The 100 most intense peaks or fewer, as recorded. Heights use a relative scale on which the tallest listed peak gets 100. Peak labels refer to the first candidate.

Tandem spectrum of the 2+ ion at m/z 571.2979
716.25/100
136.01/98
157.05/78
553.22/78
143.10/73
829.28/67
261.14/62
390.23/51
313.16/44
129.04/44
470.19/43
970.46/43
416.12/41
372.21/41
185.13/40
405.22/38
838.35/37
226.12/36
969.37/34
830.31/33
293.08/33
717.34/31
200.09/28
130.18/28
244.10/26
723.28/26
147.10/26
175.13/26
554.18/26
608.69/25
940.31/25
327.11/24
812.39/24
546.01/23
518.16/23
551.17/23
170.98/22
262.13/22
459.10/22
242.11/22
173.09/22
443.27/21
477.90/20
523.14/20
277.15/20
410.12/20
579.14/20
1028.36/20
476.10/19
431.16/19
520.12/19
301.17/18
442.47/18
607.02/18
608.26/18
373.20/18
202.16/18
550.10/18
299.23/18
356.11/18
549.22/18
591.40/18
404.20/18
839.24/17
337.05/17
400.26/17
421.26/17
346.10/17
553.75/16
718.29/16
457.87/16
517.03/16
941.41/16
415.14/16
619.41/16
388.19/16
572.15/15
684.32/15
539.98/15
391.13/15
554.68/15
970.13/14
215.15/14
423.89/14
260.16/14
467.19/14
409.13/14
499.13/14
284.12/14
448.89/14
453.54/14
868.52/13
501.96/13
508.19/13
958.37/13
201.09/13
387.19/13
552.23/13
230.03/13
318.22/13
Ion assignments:
147.10 → y(1) +K
261.14 → y(2) +N
390.23 → y(3) +E
553.22 → y(4) +Y
277.15 → y(4)++
716.25 → y(5) +Y
829.28 → y(6) +L
415.14 → y(6)++
185.13 → b(2) +LA
313.16 → b(3) +Q
129.04 → y(1)-H2O
244.10 → y(2)-NH3
812.39 → y(6)-NH3
157.05 → a(2)
136.01 → imm(Y)
391.13 → y(3) isotope
717.34 → y(5) isotope
830.31 → y(6) isotope
Putative peptide: LAQLYYENK (confidence 99%)
Modified residues: none; Elemental formula: C53H80N12O16; Calculated monoisotopic mass: 1140.5815 Da; Precursor mass error: -0.2 ppm; Matched intensity: 33%; Bond coverage: 7 of 8; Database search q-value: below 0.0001; From protein: ORC1/DEAH AAA+ ATPase domain-containing protein (Tery_1783, Q114N2); Position in protein: 429-437; Organism: Trichodesmium erythraeum; Measured neutral mass: 1140.581 Da

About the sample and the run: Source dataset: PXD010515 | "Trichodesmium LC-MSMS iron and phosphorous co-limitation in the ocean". Derived from Trichodesmium erythraeum IMS101. Trichodesmium erythraeum IMS101 was grown under replete, iron-limited, phosphorus-limited and Fe/P co-limited conditions. Cell lines had been selected under 380 or 750 ppm CO2 for about 7 years. The study compares label-free proteomes across nutrient and CO2 treatments with three biological replicates each. Sample details: strain: IMS101. Protein cleavage by trypsin. Which instrument? Orbitrap Fusion. The fragment scans are low resolution (about ±0.5 m/z).